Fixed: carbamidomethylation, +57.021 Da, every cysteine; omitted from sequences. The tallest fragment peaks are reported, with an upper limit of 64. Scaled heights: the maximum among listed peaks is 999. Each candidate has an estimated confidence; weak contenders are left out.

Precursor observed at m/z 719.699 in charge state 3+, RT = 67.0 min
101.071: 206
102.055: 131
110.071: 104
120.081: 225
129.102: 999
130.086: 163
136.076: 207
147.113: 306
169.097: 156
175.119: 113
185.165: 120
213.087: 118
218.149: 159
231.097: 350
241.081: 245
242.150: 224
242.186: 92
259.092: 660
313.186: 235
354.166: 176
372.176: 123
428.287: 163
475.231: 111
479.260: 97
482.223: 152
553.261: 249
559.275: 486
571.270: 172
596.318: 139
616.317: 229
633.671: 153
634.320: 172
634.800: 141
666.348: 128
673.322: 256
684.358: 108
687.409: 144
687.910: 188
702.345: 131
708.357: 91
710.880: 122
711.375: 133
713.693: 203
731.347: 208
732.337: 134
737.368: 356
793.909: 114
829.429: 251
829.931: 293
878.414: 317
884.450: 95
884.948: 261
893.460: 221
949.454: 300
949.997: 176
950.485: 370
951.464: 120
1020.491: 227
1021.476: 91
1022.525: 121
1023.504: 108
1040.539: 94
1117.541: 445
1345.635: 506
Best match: EELQAIKPMPAAFDHNFAK (0.99)
Modified residues: none | Elemental formula: C98H149N25O28S | Share of listed intensity explained: 80% | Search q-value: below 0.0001 | Precursor neutral mass: 2156.075 Da
Fragment ions: 129.102 -> y1-H2O+; 259.092 -> b2+; 1345.635 -> y12+; 559.275 -> y10++; 1117.541 -> y10+; 737.368 -> y13++; 231.097 -> a2+; 878.414 -> y7+; 147.113 -> y1+; 949.454 -> y8+; 829.931 -> y15++ isotope; 884.948 -> y16-NH3++; 673.322 -> y12++; 829.429 -> y15++; 553.261 -> b5-H2O+; 241.081 -> b2-H2O+; 313.186 -> internal LQA; 616.317 -> y5+; 1020.491 -> y9+; 120.081 -> F immonium; 242.150 -> internal LQ; 893.460 -> y16++; 731.347 -> y6+; 101.071 -> Q immonium; 713.693 -> precursor-H2O+++; 354.166 -> b3-H2O+; 949.997 -> y17++; 571.270 -> b5+; 130.086 -> y1-NH3+; 218.149 -> y2+; 169.097 -> internal PA; 633.671 -> y17+++; 482.223 -> b4-H2O+; 102.055 -> a1+; 666.348 -> b6-H2O+; 372.176 -> b3+; 1022.525 -> b9-H2O+; 793.909 -> y14++; 475.231 -> y8++; 684.358 -> b6+; 110.071 -> H immonium; 479.260 -> y4+; 884.450 -> y16-H2O++; 1040.539 -> b9+; 242.186 -> internal IK

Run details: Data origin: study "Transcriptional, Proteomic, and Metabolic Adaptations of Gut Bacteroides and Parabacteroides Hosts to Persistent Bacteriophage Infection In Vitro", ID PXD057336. Proteins were proteolysed with trypsin. The mass spectrometer used was Orbitrap Exploris 480, with HCD as the fragmentation method.